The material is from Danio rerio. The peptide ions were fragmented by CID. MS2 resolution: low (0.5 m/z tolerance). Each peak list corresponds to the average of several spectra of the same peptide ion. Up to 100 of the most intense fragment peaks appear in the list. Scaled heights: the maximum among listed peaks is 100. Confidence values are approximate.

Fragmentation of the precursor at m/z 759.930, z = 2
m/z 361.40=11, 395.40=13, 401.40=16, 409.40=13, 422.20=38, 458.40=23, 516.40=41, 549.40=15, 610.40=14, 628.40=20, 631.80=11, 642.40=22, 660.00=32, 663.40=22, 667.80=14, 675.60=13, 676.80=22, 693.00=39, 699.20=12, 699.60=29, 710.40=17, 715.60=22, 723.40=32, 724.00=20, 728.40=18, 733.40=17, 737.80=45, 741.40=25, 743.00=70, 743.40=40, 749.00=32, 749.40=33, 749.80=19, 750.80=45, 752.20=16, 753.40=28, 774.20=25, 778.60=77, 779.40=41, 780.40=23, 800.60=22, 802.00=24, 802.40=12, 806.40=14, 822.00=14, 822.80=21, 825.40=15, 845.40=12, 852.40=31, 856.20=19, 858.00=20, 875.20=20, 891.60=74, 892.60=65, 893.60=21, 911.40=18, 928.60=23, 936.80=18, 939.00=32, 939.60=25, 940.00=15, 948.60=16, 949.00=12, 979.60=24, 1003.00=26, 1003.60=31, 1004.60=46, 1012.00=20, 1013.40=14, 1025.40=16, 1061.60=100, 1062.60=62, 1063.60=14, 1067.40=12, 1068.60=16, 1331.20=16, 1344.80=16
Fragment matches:
- y(3), 401.40
- y(4), 516.40
- y(5), 663.40
- y(6), 778.60
- y(7), 891.60
- y(8), 1004.60
- y(9), 1061.60
- b(5), 458.40
- b(7), 628.40
- b(8), 741.40
- b(10), 1003.60
- b(13), 1344.80
- b(7)-H2O, 610.40
- precursor-H2O^2+, 750.80
- y(6) M+1, 779.40
- y(9) M+1, 1062.60
Match: AVSSLGLIDFDLLR - 99%
Mods: none; Elemental formula: C69H115N17O21